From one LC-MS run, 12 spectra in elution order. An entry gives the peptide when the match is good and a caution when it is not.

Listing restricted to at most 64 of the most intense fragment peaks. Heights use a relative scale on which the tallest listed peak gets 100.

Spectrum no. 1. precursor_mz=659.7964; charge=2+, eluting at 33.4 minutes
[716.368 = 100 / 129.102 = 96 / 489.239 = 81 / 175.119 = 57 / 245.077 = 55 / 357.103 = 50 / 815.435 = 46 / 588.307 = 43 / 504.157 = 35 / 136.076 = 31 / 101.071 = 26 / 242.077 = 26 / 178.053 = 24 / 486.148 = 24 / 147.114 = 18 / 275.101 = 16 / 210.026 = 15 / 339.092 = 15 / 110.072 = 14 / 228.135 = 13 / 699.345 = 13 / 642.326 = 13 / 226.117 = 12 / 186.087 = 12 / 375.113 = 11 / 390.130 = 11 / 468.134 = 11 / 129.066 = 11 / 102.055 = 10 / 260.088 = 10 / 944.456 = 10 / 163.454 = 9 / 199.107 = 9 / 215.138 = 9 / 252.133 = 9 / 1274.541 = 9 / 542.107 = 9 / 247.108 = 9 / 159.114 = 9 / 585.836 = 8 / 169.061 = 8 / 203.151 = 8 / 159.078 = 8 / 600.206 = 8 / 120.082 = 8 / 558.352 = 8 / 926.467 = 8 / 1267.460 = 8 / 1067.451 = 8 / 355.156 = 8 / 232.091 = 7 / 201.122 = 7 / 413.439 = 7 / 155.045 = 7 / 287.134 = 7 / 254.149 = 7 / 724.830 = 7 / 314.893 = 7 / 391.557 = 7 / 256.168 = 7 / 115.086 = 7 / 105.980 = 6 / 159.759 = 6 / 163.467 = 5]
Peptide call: [+27.9949]-SGSDEVQVGQER, fairly confident, 85%
Monoisotopic mass: 1317.5797 Da | Precursor mass error: -1.1 ppm
Peak identities: y(1) at 175.119 | y(4) at 489.239 | y(5) at 588.307 | y(6) at 716.368 | y(7) at 815.435 | b(3) at 260.088 | b(4) at 375.113 | b(5) at 504.157 | y(2)-17 at 287.134 | y(6)-17 at 699.345 | y(8)-18 at 926.467 | b(2)-18 at 155.045 | b(3)-18 at 242.077 | b(4)-18 at 357.103 | b(5)-18 at 486.148 | a(3) at 232.091 | int GQ at 186.087 | int VQ at 228.135 | int DE at 245.077 | immonium Q at 101.071 | immonium E at 102.055

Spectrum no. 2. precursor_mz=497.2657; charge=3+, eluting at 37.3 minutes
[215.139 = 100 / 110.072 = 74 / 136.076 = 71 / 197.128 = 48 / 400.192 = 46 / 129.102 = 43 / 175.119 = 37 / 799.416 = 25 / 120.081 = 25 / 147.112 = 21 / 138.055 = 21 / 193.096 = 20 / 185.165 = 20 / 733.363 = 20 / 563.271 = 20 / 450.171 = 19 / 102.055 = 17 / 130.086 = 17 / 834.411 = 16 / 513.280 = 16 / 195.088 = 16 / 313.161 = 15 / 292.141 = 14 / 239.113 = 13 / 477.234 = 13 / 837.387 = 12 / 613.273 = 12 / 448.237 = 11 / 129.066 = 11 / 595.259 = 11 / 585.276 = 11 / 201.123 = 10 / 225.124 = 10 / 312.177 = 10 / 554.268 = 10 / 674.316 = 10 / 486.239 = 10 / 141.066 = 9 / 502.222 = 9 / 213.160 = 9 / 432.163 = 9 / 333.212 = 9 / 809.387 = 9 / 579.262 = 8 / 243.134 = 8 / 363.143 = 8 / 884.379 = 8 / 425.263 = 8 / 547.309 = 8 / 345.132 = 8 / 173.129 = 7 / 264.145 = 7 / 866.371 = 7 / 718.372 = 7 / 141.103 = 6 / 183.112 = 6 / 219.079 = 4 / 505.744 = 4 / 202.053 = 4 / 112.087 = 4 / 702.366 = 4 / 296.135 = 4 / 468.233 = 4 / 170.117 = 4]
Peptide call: GYKHTLNQVDSVK picked at isotope +1, fairly confident, 85%
Monoisotopic mass: 1487.7732 Da
Peak identities: y(1) at 147.112 | y(3) at 333.212 | y(4) at 448.237 | y(5) at 547.309 | b(4) at 486.239 | y(1)-18 at 129.102 | y(1)-17 at 130.086 | b(4)-18 at 468.233 | a(2) at 193.096 | immonium H at 110.072 | immonium Y at 136.076

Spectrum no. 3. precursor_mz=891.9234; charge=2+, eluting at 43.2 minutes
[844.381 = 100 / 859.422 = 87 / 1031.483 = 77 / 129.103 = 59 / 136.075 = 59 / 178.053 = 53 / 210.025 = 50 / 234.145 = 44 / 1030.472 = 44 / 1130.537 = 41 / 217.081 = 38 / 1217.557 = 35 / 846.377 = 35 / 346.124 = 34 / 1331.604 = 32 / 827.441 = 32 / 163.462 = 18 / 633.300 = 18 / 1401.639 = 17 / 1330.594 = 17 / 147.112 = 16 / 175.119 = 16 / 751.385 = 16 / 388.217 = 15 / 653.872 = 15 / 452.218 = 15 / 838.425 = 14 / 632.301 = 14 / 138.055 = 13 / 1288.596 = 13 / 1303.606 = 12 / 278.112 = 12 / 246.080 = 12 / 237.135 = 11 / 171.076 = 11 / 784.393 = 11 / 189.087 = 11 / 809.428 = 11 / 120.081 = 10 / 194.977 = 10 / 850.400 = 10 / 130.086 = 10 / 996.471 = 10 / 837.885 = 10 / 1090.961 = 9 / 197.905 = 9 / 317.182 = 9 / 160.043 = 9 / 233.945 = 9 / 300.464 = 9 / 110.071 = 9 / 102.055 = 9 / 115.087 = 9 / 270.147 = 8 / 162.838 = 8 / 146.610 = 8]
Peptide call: TDEFPRPGSTLEAM[+15.9949]SK picked at isotope +1, fairly confident, 90%
Monoisotopic mass: 1780.8302 Da | Taxon: Sus scrofa
Peak identities: y(1) at 147.112 | y(2) at 234.145 | y(4) at 452.218 | b(2) at 217.081 | b(3) at 346.124 | y(1)-18 at 129.103 | y(1)-17 at 130.086 | y(3)-64 at 317.182 | y(4)-64 at 388.217 | a(2) at 189.087 | prec-64^2+ at 859.422 | immonium E at 102.055 | immonium F at 120.081

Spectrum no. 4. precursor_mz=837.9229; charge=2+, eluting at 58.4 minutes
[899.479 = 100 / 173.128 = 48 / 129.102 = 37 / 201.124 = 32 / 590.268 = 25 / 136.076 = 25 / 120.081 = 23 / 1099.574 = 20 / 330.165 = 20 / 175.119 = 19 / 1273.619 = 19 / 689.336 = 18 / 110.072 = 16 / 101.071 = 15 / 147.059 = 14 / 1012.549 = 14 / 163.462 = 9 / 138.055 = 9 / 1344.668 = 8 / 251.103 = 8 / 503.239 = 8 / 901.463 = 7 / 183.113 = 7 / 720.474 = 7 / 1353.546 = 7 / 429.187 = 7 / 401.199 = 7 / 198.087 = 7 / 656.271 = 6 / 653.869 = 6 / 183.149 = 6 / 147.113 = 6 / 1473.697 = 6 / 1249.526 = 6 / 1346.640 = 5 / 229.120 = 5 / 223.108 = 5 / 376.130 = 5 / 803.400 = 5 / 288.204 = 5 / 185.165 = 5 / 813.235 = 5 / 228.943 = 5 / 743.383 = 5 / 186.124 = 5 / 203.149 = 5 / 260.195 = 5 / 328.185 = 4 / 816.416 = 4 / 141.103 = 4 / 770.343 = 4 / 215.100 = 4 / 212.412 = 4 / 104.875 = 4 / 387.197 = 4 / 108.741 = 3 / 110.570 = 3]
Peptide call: TVEAC[+71.0371]SLPIVSGPC[+71.0371]R picked at isotope +1, fairly confident, 90%
Peak identities: y(1) at 175.119 | y(4) at 503.239 | y(5) at 590.268 | y(6) at 689.336 | y(8) at 899.479 | y(9) at 1012.549 | y(10) at 1099.574 | y(11) at 1273.619 | y(12) at 1344.668 | y(13) at 1473.697 | b(2) at 201.124 | b(3) at 330.165 | b(4) at 401.199 | y(3)-17 at 429.187 | b(2)-18 at 183.113 | a(2) at 173.128

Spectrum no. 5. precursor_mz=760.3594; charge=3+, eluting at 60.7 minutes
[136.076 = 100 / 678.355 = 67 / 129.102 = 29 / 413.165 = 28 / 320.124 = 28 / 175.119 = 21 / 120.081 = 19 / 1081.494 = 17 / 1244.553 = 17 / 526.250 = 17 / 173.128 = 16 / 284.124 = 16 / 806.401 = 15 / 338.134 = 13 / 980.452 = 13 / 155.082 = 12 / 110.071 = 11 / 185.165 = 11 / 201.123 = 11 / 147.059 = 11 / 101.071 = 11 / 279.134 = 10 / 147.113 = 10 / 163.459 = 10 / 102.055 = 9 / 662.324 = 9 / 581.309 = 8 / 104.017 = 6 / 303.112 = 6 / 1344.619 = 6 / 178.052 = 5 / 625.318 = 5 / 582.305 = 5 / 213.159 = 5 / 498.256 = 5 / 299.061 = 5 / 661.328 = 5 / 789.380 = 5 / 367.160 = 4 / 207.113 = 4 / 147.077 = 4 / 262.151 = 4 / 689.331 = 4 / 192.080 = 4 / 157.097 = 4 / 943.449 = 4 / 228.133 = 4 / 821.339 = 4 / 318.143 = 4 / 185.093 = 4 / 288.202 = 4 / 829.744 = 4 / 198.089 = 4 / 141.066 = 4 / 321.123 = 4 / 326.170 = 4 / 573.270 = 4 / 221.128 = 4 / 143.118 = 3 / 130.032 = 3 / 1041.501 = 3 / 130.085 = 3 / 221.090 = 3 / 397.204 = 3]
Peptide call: SSYAPGEEIVYTC[+71.0371]QPGYVSR picked at isotope +2, fairly confident, 90%
Peak identities: y(1) at 175.119 | y(2) at 262.151 | y(5) at 581.309 | y(6) at 678.355 | y(7) at 806.401 | y(8) at 980.452 | y(9) at 1081.494 | y(10) at 1244.553 | b(3) at 338.134 | b(8) at 821.339 | y(6)-17 at 661.328 | y(7)-17 at 789.380 | b(3)-18 at 320.124 | a(2) at 147.077 | int PG at 155.082 | int IV-28 at 185.165 | int IV at 213.159 | int GY at 221.090 | int PGE at 284.124 | int C[+71.0371]Q at 303.112 | int PGY at 318.143 | int PGEE at 413.165 | int PGEEI at 526.250 | int PGEEIV at 625.318 | immonium Q at 101.071 | immonium E at 102.055 | immonium Y at 136.076

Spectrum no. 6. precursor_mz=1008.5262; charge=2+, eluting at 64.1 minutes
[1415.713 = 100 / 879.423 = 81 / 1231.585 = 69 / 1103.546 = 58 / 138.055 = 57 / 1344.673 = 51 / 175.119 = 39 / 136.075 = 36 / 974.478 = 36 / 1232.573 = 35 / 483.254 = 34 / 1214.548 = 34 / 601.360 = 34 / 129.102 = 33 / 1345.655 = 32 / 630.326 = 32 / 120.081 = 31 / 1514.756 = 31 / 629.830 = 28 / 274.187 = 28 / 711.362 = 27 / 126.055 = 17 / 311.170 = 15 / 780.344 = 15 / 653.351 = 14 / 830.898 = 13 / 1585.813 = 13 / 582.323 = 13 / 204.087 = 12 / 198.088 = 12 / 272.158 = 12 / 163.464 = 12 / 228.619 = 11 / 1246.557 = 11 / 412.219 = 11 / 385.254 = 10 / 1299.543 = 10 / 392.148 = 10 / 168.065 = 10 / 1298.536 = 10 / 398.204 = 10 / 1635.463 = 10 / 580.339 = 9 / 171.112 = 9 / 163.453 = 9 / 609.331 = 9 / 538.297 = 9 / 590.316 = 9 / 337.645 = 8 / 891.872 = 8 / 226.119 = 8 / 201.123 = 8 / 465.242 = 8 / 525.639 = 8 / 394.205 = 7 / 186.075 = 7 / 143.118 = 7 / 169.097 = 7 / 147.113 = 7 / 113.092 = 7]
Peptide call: GTGLTAVAIQEGNSDVVEVR picked at isotope +1, confident, 99%
Monoisotopic mass: 2014.0331 Da
Peak identities: y(1) at 175.119 | y(2) at 274.187 | y(5) at 601.360 | y(9) at 974.478 | y(10) at 1103.546 | y(11) at 1231.585 | y(12) at 1344.673 | y(13) at 1415.713 | y(14) at 1514.756 | y(15) at 1585.813 | y(11)-17 at 1214.548 | b(3)-18 at 198.088 | b(4)-18 at 311.170 | b(5)-18 at 412.219 | b(6)-18 at 483.254 | b(7)-18 at 582.323 | b(8)-18 at 653.351 | int GL-28 at 143.118 | int GL at 171.112 | int TGL at 272.158

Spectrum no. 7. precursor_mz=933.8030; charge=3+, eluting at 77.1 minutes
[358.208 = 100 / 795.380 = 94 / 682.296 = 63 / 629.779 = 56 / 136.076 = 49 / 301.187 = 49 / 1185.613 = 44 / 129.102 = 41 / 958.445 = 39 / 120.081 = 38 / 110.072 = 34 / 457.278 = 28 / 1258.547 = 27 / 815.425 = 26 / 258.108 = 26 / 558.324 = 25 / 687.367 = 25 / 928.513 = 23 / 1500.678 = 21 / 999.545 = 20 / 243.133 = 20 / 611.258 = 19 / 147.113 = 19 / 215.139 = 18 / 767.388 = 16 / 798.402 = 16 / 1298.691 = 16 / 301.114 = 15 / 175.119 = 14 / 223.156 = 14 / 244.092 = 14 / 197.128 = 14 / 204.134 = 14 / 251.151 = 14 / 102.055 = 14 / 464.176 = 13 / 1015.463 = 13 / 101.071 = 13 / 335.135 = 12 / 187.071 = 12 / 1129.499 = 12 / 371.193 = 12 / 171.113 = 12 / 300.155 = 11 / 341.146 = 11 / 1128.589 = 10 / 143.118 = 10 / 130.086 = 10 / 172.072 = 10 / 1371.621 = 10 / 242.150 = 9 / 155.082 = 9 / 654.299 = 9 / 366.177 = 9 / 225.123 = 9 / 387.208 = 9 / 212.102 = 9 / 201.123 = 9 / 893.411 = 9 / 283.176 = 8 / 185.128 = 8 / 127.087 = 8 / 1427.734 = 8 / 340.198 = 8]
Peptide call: HIDC[+71.0371]AAIYGNELEIGEALQETVGPGK picked at isotope +1, fairly confident, 90%
Peak identities: y(1) at 147.113 | y(2) at 204.134 | y(3) at 301.187 | y(4) at 358.208 | y(5) at 457.278 | y(6) at 558.324 | y(7) at 687.367 | y(8) at 815.425 | y(9) at 928.513 | y(10) at 999.545 | y(11) at 1128.589 | y(12) at 1185.613 | y(13) at 1298.691 | y(14) at 1427.734 | b(2) at 251.151 | b(3) at 366.177 | b(5) at 611.258 | b(6) at 682.296 | b(7) at 795.380 | b(8) at 958.445 | b(9) at 1015.463 | b(10) at 1129.499 | b(11) at 1258.547 | b(11)^2+ at 629.779 | b(13) at 1500.678 | y(1)-18 at 129.102 | y(1)-17 at 130.086 | y(3)-18 at 283.176 | y(4)-18 at 340.198 | y(8)-17 at 798.402 | a(2) at 223.156 | a(6) at 654.299 | a(7) at 767.388 | int GP-28 at 127.087 | int IG-28 at 143.118 | int GP at 155.082 | int IG at 171.113 | int GN at 172.072 | int AI at 185.128 | int GE at 187.071 | int TV at 201.123 | int GPG at 212.102 | int EL-28 at 215.139 | int EL-18 at 225.123 | int LQ at 242.150 | int EL at 243.133 | int NE at 244.092 | int QE at 258.108 | int EIG at 300.155 | int GNE at 301.114 | int YGN at 335.135 | int LQE at 371.193 | int YGNE at 464.176 | immonium Q at 101.071 | immonium E at 102.055 | immonium H at 110.072 | immonium Y at 136.076

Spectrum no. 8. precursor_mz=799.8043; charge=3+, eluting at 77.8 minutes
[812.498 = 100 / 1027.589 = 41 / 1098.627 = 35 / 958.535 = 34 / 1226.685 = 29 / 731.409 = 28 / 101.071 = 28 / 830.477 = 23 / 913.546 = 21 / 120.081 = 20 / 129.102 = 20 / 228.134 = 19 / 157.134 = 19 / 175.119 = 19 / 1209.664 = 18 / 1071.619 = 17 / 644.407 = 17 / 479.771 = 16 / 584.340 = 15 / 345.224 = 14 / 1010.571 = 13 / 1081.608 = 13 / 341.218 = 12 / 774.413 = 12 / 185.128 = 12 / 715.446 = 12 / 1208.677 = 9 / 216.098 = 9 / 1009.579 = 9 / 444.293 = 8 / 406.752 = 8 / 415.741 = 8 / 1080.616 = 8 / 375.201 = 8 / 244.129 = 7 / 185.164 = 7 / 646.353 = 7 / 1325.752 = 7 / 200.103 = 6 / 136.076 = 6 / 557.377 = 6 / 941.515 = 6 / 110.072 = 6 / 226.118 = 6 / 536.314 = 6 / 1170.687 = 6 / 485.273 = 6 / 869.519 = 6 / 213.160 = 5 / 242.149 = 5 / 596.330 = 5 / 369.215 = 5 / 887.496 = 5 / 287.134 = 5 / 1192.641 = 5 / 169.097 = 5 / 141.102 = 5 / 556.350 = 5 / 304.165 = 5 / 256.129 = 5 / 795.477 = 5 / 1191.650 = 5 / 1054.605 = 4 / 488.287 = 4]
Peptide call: AIDKGVFVQLVQANTPASLVGLR picked at isotope +1, fairly confident, 90%
Monoisotopic mass: 2395.3587 Da
Peak identities: y(1) at 175.119 | y(3) at 345.224 | y(4) at 444.293 | y(5) at 557.377 | y(6) at 644.407 | y(7) at 715.446 | y(8) at 812.498 | y(8)^2+ at 406.752 | y(9) at 913.546 | y(10) at 1027.589 | y(11) at 1098.627 | y(12) at 1226.685 | y(13) at 1325.752 | b(2) at 185.128 | b(5) at 485.273 | b(6) at 584.340 | b(7) at 731.409 | b(8) at 830.477 | b(8)^2+ at 415.741 | b(9) at 958.535 | b(9)^2+ at 479.771 | b(10) at 1071.619 | b(10)^2+ at 536.314 | b(11) at 1170.687 | y(8)-17 at 795.477 | y(10)-18 at 1009.579 | y(10)-17 at 1010.571 | y(11)-18 at 1080.616 | y(11)-17 at 1081.608 | y(12)-18 at 1208.677 | y(12)-17 at 1209.664 | b(9)-17 at 941.515 | a(2) at 157.134 | int PA-28 at 141.102 | int PA at 169.097 | int LV-28 at 185.164 | int QA at 200.103 | int LV at 213.160 | int NT at 216.098 | int VQ at 228.134 | int QL at 242.149 | int DK at 244.129 | int PAS at 256.129 | int ANT at 287.134 | int GVF at 304.165 | int VQL at 341.218 | int PASL at 369.215 | int FVQ at 375.201 | int FVQL at 488.287 | immonium Q at 101.071 | immonium F at 120.081

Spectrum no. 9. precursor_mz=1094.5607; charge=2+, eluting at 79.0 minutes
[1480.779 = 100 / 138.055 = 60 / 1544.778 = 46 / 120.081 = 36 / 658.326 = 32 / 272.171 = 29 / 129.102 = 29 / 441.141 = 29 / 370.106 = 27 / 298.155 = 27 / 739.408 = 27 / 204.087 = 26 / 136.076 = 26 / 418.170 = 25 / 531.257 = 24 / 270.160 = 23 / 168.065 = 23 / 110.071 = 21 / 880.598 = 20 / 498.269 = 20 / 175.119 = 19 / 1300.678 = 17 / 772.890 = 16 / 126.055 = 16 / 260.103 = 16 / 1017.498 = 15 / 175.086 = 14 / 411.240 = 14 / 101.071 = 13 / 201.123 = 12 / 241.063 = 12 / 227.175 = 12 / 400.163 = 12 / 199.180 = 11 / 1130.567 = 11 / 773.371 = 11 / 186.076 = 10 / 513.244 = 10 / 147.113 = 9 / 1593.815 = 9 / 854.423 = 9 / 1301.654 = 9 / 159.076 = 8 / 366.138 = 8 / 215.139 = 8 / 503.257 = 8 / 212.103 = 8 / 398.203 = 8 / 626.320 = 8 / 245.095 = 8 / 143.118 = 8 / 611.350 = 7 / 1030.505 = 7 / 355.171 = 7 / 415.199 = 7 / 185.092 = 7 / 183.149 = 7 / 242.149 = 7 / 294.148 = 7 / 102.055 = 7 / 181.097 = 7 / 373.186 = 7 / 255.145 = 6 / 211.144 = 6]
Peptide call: SAGW[+15.9949]IIPM[+15.9949]GLLYDQLPEPR, leaning, 70%
Peak identities: y(1) at 175.119 | y(2) at 272.171 | y(4) at 498.269 | y(5) at 611.350 | y(6) at 739.408 | y(7) at 854.423 | y(8) at 1017.498 | y(9) at 1130.567 | y(11) at 1300.678 | y(13) at 1544.778 | y(13)^2+ at 772.890 | b(2) at 159.076 | b(4) at 418.170 | b(5) at 531.257 | y(2)-17 at 255.145 | y(13)-64 at 1480.779 | b(4)-18 at 400.163 | b(5)-18 at 513.244 | b(6)-18 at 626.320 | a(5) at 503.257 | int GW[+15.9949]I at 373.186 | int IPM[+15.9949]G at 415.199 | immonium Q at 101.071 | immonium E at 102.055 | immonium Y at 136.076

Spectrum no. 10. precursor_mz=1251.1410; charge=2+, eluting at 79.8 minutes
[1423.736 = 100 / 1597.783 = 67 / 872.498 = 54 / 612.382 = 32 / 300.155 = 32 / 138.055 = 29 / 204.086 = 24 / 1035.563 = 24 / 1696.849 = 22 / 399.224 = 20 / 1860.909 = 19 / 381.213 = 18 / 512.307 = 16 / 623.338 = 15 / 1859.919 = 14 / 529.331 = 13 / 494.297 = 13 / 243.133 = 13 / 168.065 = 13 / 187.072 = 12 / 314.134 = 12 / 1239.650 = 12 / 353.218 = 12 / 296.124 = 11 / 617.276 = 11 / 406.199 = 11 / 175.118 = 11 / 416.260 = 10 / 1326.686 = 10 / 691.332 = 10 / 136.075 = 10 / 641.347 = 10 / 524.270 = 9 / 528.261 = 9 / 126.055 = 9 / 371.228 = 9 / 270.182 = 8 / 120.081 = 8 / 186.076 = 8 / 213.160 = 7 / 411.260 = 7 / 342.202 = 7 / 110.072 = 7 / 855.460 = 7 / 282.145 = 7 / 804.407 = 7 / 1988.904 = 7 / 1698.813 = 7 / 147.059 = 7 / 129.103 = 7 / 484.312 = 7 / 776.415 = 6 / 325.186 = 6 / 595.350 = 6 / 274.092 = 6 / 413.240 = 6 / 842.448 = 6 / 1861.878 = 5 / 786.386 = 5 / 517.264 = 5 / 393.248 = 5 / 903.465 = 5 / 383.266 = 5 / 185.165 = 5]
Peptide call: EGLVLEYVC[+71.0371]PSGFYPYPVQIR picked at isotope +1, fairly confident, 90%
Peak identities: y(1) at 175.118 | y(3) at 416.260 | y(5) at 612.382 | y(7) at 872.498 | y(8) at 1035.563 | y(10) at 1239.650 | y(11) at 1326.686 | y(12) at 1423.736 | y(13) at 1597.783 | y(14) at 1696.849 | y(15) at 1859.919 | b(2) at 187.072 | b(3) at 300.155 | b(4) at 399.224 | b(5) at 512.307 | b(6) at 641.347 | b(7) at 804.407 | y(5)-17 at 595.350 | y(7)-17 at 855.460 | b(3)-18 at 282.145 | b(4)-18 at 381.213 | b(5)-18 at 494.297 | b(6)-18 at 623.338 | a(4) at 371.228 | a(5) at 484.312 | a(7) at 776.415 | int LV-28 at 185.165 | int LV at 213.160 | int LE at 243.133 | int GLV at 270.182 | int PVQ at 325.186 | int VLE at 342.202 | int GLVL at 383.266 | int LEY at 406.199 | immonium F at 120.081 | immonium Y at 136.075 | y(15) 13C at 1860.909

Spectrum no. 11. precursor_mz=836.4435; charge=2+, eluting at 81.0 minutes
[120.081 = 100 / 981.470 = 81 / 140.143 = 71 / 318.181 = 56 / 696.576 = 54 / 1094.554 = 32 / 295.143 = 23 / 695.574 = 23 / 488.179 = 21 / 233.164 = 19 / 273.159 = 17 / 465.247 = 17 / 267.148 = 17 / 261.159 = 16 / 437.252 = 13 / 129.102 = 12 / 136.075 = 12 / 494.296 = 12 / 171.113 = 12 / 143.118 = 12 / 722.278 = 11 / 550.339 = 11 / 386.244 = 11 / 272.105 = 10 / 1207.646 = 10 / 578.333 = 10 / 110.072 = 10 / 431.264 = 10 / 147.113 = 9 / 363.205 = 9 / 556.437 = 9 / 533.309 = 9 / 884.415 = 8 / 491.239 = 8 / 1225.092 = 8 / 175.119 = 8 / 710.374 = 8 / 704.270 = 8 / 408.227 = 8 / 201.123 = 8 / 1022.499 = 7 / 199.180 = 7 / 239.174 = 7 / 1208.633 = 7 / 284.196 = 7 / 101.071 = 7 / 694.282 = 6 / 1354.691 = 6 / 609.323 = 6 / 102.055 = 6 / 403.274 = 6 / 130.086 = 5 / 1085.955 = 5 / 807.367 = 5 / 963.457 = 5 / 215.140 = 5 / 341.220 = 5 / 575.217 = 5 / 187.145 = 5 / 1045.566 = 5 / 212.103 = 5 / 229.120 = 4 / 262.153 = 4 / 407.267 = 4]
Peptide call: GLFFILPC[+71.0371]TDSFIK, fairly confident, 90%
Peak identities: y(1) at 147.113 | y(3) at 407.267 | y(4) at 494.296 | y(5) at 609.323 | y(6) at 710.374 | y(7) at 884.415 | y(8) at 981.470 | y(8)^2+ at 491.239 | y(9) at 1094.554 | y(10) at 1207.646 | b(2) at 171.113 | b(3) at 318.181 | b(4) at 465.247 | b(5) at 578.333 | y(1)-18 at 129.102 | y(1)-17 at 130.086 | y(8)-18 at 963.457 | a(2) at 143.118 | a(4) at 437.252 | a(5) at 550.339 | int LF-28 at 233.164 | int LF at 261.159 | int FF-28 at 267.148 | int PC[+71.0371] at 272.105 | int FF at 295.143 | int LFF at 408.227 | int PC[+71.0371]TD at 488.179 | int PC[+71.0371]TDSF at 722.278 | immonium F at 120.081

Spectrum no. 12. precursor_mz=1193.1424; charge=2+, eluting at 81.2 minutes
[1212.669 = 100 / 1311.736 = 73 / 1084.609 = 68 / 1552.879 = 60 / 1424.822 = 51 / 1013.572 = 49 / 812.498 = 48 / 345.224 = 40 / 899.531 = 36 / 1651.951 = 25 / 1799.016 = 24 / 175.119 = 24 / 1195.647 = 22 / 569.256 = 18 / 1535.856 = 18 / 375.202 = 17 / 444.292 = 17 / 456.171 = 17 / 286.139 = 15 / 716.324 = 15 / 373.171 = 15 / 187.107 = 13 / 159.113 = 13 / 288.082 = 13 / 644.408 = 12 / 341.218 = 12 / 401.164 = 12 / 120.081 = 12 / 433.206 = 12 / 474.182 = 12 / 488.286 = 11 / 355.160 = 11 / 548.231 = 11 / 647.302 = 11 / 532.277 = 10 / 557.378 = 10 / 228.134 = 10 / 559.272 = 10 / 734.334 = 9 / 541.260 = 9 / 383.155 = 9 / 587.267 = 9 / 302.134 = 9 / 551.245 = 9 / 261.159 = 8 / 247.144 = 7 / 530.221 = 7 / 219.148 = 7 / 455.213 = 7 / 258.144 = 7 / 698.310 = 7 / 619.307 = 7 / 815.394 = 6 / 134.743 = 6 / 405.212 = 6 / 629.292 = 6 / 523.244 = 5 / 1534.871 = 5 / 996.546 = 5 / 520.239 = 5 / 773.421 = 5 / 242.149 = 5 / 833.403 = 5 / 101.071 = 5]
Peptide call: SVDN[+0.9840]GIFVQLVQANSPASLVGLR, confident, 98%
Monoisotopic mass: 2384.2700 Da | Precursor mass error: +0.1 ppm | Taxon: Sus scrofa
Peak identities: y(1) at 175.119 | y(3) at 345.224 | y(4) at 444.292 | y(5) at 557.378 | y(6) at 644.408 | y(8) at 812.498 | y(9) at 899.531 | y(10) at 1013.572 | y(11) at 1084.609 | y(12) at 1212.669 | y(13) at 1311.736 | y(14) at 1424.822 | y(15) at 1552.879 | y(16) at 1651.951 | y(17) at 1799.016 | b(2) at 187.107 | b(3) at 302.134 | b(5) at 474.182 | b(6) at 587.267 | b(7) at 734.334 | b(8) at 833.403 | y(10)-17 at 996.546 | y(12)-17 at 1195.647 | y(15)-18 at 1534.871 | y(15)-17 at 1535.856 | b(5)-18 at 456.171 | b(6)-18 at 569.256 | b(7)-18 at 716.324 | b(8)-18 at 815.394 | a(2) at 159.113 | a(6) at 559.272 | int FV-28 at 219.148 | int VQ at 228.134 | int QL at 242.149 | int FV at 247.144 | int IF at 261.159 | int N[+0.9840]GI at 286.139 | int DN[+0.9840]G at 288.082 | int VQL at 341.218 | int FVQ at 375.202 | int DN[+0.9840]GI at 401.164 | int N[+0.9840]GIF at 433.206 | int IFVQ at 488.286 | immonium Q at 101.071 | immonium F at 120.081

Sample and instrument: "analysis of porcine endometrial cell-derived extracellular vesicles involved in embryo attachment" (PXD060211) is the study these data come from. The sample was prepared from Sus scrofa domesticus. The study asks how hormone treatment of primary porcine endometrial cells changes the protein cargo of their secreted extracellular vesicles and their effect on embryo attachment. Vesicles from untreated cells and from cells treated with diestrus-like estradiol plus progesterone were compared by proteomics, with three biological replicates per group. Recorded for this sample: strain: primary endometrial cells; material: extracellular vesicles from cell culture medium; medium: DMEM without fetal bovine serum. Digestion protease: trypsin. MS/MS acquired on Q Exactive.